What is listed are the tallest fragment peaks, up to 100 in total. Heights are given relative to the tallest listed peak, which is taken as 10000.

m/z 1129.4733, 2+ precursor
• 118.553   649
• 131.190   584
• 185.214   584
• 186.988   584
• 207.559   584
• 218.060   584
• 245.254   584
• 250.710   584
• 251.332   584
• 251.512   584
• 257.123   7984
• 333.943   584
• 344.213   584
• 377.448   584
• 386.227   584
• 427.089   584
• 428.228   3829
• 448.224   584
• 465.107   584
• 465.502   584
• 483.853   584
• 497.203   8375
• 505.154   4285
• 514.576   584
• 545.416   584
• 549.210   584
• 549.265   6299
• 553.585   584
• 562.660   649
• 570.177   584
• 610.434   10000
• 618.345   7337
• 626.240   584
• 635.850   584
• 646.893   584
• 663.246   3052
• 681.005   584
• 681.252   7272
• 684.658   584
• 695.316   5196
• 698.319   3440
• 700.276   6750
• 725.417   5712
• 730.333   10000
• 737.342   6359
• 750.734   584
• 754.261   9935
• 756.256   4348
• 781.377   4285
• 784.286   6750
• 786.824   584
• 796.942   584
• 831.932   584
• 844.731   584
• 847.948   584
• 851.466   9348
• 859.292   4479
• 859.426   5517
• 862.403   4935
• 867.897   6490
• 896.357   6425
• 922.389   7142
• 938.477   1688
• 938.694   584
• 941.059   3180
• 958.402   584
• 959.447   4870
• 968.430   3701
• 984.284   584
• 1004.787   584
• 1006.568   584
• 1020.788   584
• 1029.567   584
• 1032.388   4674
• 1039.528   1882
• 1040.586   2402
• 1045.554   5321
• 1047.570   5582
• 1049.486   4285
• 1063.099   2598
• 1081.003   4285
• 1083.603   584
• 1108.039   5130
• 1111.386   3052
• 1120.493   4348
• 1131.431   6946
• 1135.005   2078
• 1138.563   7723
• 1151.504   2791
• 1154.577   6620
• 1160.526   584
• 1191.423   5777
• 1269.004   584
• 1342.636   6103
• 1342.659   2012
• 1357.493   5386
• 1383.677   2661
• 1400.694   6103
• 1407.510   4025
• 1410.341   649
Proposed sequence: METYC[+57.0215]SSGSTDTSPVIDAVTH
Chance of being right: 50%
Marked peaks: 257.123 (y2+), 851.466 (y8+), 938.477 (y9+), 1039.528 (y10+), 1154.577 (y11+), 1342.659 (y13+), 859.292 (b7+), 1407.510 (b13+), 754.261 (b6-H2O+), 1120.493 (p-H2O++)

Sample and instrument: The sample was prepared from Homo sapiens. Recorded for this sample: material: esophagogastric junction tissue. Proteins were cut into peptides with trypsin. Instrument: autoflex.